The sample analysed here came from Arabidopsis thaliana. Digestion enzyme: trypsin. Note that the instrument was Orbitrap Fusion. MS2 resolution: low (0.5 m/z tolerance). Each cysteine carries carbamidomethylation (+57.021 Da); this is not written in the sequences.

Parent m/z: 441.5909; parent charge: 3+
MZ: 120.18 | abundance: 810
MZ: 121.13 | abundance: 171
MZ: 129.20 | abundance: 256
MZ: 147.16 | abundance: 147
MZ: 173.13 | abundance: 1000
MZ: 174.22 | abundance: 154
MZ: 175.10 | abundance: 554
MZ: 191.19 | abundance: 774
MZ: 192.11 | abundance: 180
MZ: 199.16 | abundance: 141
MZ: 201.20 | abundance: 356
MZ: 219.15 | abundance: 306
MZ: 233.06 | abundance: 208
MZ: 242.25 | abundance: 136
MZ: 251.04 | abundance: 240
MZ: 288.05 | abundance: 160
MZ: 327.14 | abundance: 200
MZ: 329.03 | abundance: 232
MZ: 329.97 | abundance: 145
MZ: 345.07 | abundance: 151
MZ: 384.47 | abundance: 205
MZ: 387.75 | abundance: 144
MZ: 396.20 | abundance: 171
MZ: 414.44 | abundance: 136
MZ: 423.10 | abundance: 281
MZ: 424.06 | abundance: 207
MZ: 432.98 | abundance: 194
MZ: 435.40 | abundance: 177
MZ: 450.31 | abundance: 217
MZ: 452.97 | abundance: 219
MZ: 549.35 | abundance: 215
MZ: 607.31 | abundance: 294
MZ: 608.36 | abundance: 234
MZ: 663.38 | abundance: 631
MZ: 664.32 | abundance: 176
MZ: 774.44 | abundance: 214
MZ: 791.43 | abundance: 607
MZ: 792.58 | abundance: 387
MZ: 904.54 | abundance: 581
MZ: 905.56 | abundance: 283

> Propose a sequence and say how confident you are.
  AFSIIQNVFKR, confident, 99%

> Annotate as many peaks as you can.
175.10: y1 +R | 450.31: y3 +FK | 549.35: y4 +V | 663.38: y5 +N | 791.43: y6 +Q | 396.20: y6²⁺ | 904.54: y7 +I | 452.97: y7²⁺ | 219.15: b2 +AF | 774.44: b7 | 288.05: b3-H2O | 191.19: a2 | 120.18: imm. F | 664.32: y5 13C | 792.58: y6 13C | 905.56: y7 13C

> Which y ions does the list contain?
y1, y3, y4, y5, y6 and y7.